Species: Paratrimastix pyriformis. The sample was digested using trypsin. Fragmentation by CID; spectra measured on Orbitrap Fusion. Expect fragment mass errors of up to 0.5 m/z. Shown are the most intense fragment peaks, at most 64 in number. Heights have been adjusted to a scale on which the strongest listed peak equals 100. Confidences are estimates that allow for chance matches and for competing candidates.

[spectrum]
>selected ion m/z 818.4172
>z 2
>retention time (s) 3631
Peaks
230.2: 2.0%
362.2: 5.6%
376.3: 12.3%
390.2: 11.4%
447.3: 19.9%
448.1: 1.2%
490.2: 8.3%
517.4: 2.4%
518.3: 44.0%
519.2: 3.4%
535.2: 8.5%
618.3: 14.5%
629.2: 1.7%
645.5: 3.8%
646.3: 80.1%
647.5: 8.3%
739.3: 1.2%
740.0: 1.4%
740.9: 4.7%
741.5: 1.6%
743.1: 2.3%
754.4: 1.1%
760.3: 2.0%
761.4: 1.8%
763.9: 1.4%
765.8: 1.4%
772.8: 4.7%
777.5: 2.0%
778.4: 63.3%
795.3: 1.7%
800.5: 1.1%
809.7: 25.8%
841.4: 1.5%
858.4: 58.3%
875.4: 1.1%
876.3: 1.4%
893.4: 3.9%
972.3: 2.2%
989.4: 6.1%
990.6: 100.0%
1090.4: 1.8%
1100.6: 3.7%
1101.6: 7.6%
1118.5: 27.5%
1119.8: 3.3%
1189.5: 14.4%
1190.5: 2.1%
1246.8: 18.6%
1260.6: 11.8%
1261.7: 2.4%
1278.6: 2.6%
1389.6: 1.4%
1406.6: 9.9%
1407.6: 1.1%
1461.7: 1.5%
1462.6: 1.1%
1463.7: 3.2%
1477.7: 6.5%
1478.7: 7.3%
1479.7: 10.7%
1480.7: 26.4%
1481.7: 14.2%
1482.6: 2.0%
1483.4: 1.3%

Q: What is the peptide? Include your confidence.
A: [+229.1629]-C[+57.0215]GAQPDMEAAK[+229.1629] (99%)

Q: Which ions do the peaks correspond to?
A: 990.6 [y7+], 646.3 [b4+], 778.4 [y5+], 858.4 [b6+], 518.3 [b3+ or y3+], 1118.5 [y8+], 809.7 [precursor-H2O++], 447.3 [b2+ or y2+], 1246.8 [y10+], 618.3 [a4+], 1189.5 [b9+ or y9+], 376.3 [y1+], 1260.6 [b10+], 390.2 [b1+], 490.2 [a3+], 1101.6 [y8-NH3+], 989.4 [b7+], 362.2 [a1+], 893.4 [y6+], 1261.7 [b10+ 13C], 972.3 [b7-NH3+]

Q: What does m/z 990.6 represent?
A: That peak, m/z 990.6, is y7+: the last 7 residues (PDMEAAK), charge 1+.

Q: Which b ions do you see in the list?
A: b1, b4, b6, b7 and b10.